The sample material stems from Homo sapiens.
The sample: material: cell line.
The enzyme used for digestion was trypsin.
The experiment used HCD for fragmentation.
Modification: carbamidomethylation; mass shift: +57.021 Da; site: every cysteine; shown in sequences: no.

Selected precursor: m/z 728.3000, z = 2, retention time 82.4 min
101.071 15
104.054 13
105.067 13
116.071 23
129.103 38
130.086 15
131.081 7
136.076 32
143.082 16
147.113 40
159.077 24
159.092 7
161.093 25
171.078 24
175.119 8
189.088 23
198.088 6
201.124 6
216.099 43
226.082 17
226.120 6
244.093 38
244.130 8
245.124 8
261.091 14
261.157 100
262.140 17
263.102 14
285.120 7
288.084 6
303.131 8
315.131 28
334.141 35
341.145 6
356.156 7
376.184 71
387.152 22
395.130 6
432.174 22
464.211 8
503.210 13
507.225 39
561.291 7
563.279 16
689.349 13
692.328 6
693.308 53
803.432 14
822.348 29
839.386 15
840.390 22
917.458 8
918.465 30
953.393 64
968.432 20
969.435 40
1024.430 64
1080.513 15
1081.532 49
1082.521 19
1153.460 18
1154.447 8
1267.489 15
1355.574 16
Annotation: 147.113 y1 | 261.157 y2 | 376.184 y3 | 507.225 y4 | 693.308 y5 | 822.348 y6 | 953.393 y7 | 1024.430 y8 | 1153.460 y9 | 189.088 b2 | 303.131 b3 | 432.174 b4 | 503.210 b5 | 129.103 y1-H2O | 130.086 y1-NH3 | 244.130 y2-NH3 | 171.078 b2-H2O | 285.120 b3-H2O | 161.093 a2 | 198.088 internal TN-H2O | 216.099 internal TN | 226.082 internal NE-H2O | 244.093 internal NE | 261.091 internal ME | 315.131 internal NEA | 104.054 imm(M) | 159.092 imm(W)
Interpretation: STNEAMEWMN[Deamidated]NK
ID confidence: 0.65
Close rivals: STNEAMEWMNN[Deamidated]K, probability 0.30
Positional isomers that this scan does not fully resolve.
Organism: Homo sapiens | Precursor neutral mass: 1454.585 Da
Likely also present: VGDDVEFEVSSDR (2+), giving 175.119 y1 | 387.152 b4 | 464.211 y4 | 563.279 y5 | 692.328 y6 | 968.432 y8